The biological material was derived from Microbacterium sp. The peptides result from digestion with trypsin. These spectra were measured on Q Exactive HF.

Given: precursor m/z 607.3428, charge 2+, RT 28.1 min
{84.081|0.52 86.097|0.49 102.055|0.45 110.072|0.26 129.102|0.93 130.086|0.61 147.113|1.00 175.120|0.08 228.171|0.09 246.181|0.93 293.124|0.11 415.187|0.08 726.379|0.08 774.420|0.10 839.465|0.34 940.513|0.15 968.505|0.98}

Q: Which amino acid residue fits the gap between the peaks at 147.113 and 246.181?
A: The gap equals 99.068 and corresponds to valine (V), which has a residue mass of 99.068.

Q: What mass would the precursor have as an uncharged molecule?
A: 1212.671 Da, calculated as (m/z − 1.00728) × 2.

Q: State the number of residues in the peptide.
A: 10 amino acid residues.

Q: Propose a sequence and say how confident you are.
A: EERPITLEVK, 99%

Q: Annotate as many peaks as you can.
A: 84.081 [imm. K-NH3], 86.097 [imm. L/I], 102.055 [a_1], 129.102 [y_1-H2O], 130.086 [y_1-NH3], 147.113 [y_1], 228.171 [y_2-H2O], 246.181 [y_2], 726.379 [b_6], 839.465 [b_7], 940.513 [a_8], 968.505 [b_8]

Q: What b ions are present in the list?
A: b6, b7 and b8.

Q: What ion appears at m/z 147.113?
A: mz=147.113; ion=y_1; description=the last residue (K), charge 1+

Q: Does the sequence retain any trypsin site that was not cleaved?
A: It has none.

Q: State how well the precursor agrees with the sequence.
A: With a calculated m/z of 607.3430, the error comes to -0.3 ppm.